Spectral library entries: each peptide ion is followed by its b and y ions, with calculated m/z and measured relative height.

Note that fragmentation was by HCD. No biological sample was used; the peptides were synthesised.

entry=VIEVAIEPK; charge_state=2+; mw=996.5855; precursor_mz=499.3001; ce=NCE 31
m/e,RelativeIntensity,label
785.440,1000,y7
244.166,460,y2
213.160,410,b2
656.398,370,y6
557.329,260,y5
147.113,210,y1
342.202,180,b3
898.524,130,y8
373.208,110,y3
486.292,100,y4
449.766,40,y8²⁺
512.308,30,b5
279.168,20,y5²⁺
441.271,20,b4

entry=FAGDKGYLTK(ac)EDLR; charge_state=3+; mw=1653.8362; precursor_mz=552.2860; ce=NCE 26
m/e,RelativeIntensity,label
718.873,1000,y12²⁺
754.391,620,y13²⁺
532.273,360,y4
803.426,280,y6
702.378,270,y5
219.113,210,b2
402.217,150,y6²⁺
739.341,150,b7
852.425,150,b8
288.203,130,y2
351.693,120,y5²⁺
403.230,120,y3
632.848,80,y10²⁺
916.510,70,y7
1136.595,70,y9
477.240,60,b9²⁺
175.119,50,y1
690.362,50,y11²⁺
953.473,50,b9
458.759,40,y7²⁺
540.290,30,y8²⁺
1079.573,30,y8
391.161,10,b4
562.293,10,b10²⁺
626.814,10,b11²⁺

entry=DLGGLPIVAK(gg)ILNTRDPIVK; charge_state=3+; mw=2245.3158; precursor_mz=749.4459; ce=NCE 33
m/e,RelativeIntensity,label
896.046,1000,y15²⁺
343.161,390,b4
456.318,280,y4
1009.610,260,y18²⁺
790.978,190,y13²⁺
229.118,120,b2
456.245,90,b5
741.444,90,y12²⁺
246.181,70,y2
286.140,70,b3
942.537,70,y8
1055.621,70,y9
1168.705,60,y10
1481.880,60,y12
847.520,50,y14²⁺
981.099,50,y17²⁺
147.113,40,y1
828.494,40,y7
952.588,30,y16²⁺
1410.843,30,y11
571.345,20,y5
705.925,20,y11²⁺
727.446,10,y6
1001.078,10,b18²⁺
1580.948,10,y13

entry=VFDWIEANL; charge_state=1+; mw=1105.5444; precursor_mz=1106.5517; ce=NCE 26
m/e,RelativeIntensity,label
548.250,1000,b4
661.334,760,b5
861.414,610,b7
790.377,570,b6
362.171,510,b3
975.457,280,b8
559.309,150,y5
446.225,90,y4
246.145,70,y2
247.144,50,b2
317.182,50,y3

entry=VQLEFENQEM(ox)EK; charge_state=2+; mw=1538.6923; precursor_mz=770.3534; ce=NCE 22
m/e,RelativeIntensity,label
228.134,1000,b2
1312.573,980,y10
1070.446,590,y8
1199.489,490,y9
656.790,310,y10²⁺
341.218,300,b3
923.378,300,y7
794.335,270,y6
470.261,240,b4
720.819,190,y11²⁺
552.233,100,y4
617.329,100,b5
746.372,90,b6
423.191,80,y3
680.292,80,y5
276.155,60,y2
147.113,40,y1
535.727,40,y8²⁺
988.473,40,b8
1117.516,40,b9
860.415,30,b7
1264.551,30,b10
1393.594,30,b11

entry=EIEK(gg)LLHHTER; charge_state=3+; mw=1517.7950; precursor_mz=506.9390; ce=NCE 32
m/e,RelativeIntensity,label
542.268,1000,y4
638.841,820,y9²⁺
679.327,640,y5
340.167,580,y5²⁺
574.320,570,y8²⁺
453.251,530,y7²⁺
175.119,460,y1
405.209,420,y3
271.638,370,y4²⁺
792.411,340,y6
396.709,280,y6²⁺
905.495,220,y7
243.134,120,b2
695.383,100,y10²⁺
304.162,90,y2
364.203,70,b5²⁺

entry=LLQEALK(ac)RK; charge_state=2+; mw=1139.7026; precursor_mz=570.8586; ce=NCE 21
m/e,RelativeIntensity,label
457.775,1000,y7²⁺
914.542,410,y7
786.483,340,y6
514.317,330,y8²⁺
657.441,240,y5
227.175,220,b2
147.113,190,y1
355.234,160,b3
555.314,90,b5
586.404,90,y4
497.806,80,b8²⁺
994.604,80,b8
473.319,70,y3
303.214,60,y2
484.277,60,b4

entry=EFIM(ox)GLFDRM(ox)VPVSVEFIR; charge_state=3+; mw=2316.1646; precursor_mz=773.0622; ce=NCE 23
m/e,RelativeIntensity,label
946.536,1000,y8
473.771,636,y8²⁺
686.325,364,b11²⁺
890.974,364,y15²⁺
805.922,273,y13²⁺
964.492,273,y16²⁺
750.414,242,y6
636.791,182,b10²⁺
277.118,151,b2
1021.034,151,y17²⁺
732.387,121,y12²⁺
1371.644,91,b11
537.238,61,b4
564.314,61,y4
707.343,61,b6
849.483,61,y7
862.464,61,y14²⁺
175.119,30,y1
784.386,30,b13²⁺

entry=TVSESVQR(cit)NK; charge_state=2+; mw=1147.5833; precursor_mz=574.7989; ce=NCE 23
m/e,RelativeIntensity,label
948.474,1000,y8
201.123,640,b2
474.741,200,y8²⁺
732.400,200,y6
546.299,120,y4
861.442,90,y7
288.155,80,b3
418.241,70,y3
645.368,70,y5
261.156,60,y2
417.198,40,b4
147.113,30,y1
504.230,20,b5
524.275,20,y9²⁺
603.298,20,b6
731.357,20,b7
888.442,10,b8

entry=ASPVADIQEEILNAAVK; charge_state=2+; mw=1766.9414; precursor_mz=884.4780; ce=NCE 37
m/e,RelativeIntensity,label
502.298,1000,y5
615.382,938,y6
986.552,781,y9
1114.610,781,y10
388.255,594,y4
355.198,562,b4
1413.758,562,y13
246.181,500,y2
728.466,500,y7
857.509,500,y8
147.113,469,y1
1227.694,469,y11
1342.721,469,y12
317.218,438,y3
256.129,406,b3
426.235,250,b5
159.076,156,b2
541.262,156,b6
654.346,156,b7
805.443,62,y15²⁺
1512.827,62,y14

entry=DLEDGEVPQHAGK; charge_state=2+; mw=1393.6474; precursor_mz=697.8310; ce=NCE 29
m/e,RelativeIntensity,label
637.342,1000,y6
229.118,340,b2
1037.501,320,y10
736.410,230,y7
922.474,220,y9
412.230,150,y4
659.252,150,b6
1166.544,150,y11
358.161,90,b3
583.775,90,y11²⁺
275.171,80,y3
204.134,70,y2
530.209,70,b5
473.188,60,b4
758.320,60,b7
865.453,50,y8
461.741,40,y9²⁺
519.254,40,y10²⁺
540.289,30,y5
640.318,30,y12²⁺
147.113,20,y1
1120.491,20,b10
1191.528,20,b11

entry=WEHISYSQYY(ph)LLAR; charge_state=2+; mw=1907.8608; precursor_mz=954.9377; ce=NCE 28
m/e,RelativeIntensity,label
1343.603,1000,y10
453.188,780,b3
797.377,750,y12²⁺
1093.508,340,y8
566.272,270,b4
1456.687,270,y11
1256.571,250,y9
878.417,120,y6
653.304,70,b5
175.119,60,y1
246.156,50,y2
472.324,40,y4
715.354,40,y5
816.367,30,b6

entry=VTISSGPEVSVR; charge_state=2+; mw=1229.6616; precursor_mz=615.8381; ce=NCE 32
m/e,RelativeIntensity,label
917.469,1000,y9
830.437,450,y8
1030.553,390,y10
743.405,370,y7
201.123,270,b2
686.383,230,y6
361.219,70,y3
460.288,70,y4
343.695,60,y6²⁺
1131.600,60,y11
175.119,50,y1
401.239,30,b4
459.238,20,y9²⁺
589.330,20,y5
415.722,10,y8²⁺

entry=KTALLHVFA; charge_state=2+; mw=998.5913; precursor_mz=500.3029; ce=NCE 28
m/e,RelativeIntensity,label
332.711,1000,b6²⁺
382.245,950,b7²⁺
237.123,940,y2
455.779,670,b8²⁺
763.482,630,b7
664.414,540,b6
871.504,320,y8
473.251,240,y4
770.456,220,y7
527.355,180,b5
586.335,100,y5
336.192,90,y3
230.150,80,b2
414.271,60,b4
350.213,50,y6²⁺
699.419,50,y6
301.187,20,b3